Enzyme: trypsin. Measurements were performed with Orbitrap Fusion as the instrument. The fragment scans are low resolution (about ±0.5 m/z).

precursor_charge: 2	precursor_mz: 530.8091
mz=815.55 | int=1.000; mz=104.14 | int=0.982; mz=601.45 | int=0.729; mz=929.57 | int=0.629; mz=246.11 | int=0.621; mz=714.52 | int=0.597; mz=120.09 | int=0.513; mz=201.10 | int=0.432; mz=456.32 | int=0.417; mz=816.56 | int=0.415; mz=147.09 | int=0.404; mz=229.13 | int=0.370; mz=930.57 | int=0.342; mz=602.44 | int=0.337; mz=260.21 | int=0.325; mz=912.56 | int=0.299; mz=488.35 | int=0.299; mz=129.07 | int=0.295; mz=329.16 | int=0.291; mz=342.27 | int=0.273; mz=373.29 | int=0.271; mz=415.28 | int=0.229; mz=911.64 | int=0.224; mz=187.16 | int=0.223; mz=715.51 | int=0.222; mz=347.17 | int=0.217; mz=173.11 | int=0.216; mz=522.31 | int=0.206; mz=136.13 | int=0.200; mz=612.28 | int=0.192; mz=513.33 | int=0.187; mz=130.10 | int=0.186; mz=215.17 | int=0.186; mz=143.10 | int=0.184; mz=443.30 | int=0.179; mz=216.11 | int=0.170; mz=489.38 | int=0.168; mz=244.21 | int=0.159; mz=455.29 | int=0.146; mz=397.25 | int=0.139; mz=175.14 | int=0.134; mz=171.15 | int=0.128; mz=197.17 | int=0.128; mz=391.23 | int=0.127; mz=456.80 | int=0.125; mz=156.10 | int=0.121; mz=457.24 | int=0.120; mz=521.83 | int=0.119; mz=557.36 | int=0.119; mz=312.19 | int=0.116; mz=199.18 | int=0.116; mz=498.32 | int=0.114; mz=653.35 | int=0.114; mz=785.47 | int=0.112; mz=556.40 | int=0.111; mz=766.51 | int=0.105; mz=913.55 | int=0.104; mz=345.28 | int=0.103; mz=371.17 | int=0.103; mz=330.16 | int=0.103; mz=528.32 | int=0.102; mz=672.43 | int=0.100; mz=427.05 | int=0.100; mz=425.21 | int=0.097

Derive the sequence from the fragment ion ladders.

The precursor's neutral mass is 1059.604 Da, given m/z 530.8091 and charge 2+.

y-ion ladder, read starting at the C-terminus, from H2O plus a proton (19.018):
y1 147.09: +128.07 = K/Q
y2 260.21: +113.12 = L/I
y3 373.29: +113.08 = L/I
y4 488.35: +115.06 = D
y5 601.45: +113.10 = L/I
y6 714.52: +113.07 = L/I
y7 815.55: +101.03 = T
y8 929.57: +114.02 = N
The last y ion falls 131.04 short of MH+, which corresponds to M

b fragments, read from the N-terminus, starting with one proton (1.007):
b2 246.11: +245.10 = possibly M + N
b3 347.17: +101.06 = T

The peptide assignment is MNTLLDILK, for which the calculated mass is 1059.600 Da. The ladders do not distinguish L from I or K from Q.

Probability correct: 99%
What each peak is: 147.09 -> y1+, 260.21 -> y2+, 373.29 -> y3+, 488.35 -> y4+, 601.45 -> y5+, 714.52 -> y6+, 815.55 -> y7+, 929.57 -> y8+, 246.11 -> b2+, 347.17 -> b3+, 912.56 -> y8-NH3+, 229.13 -> b2-NH3+, 329.16 -> b3-H2O+, 443.30 -> b4-NH3+, 556.40 -> b5-NH3+, 521.83 -> precursor-H2O++, 602.44 -> y5+ 13C, 715.51 -> y6+ 13C, 816.56 -> y7+ 13C, 913.55 -> y8-NH3+ 13C, 930.57 -> y8+ 13C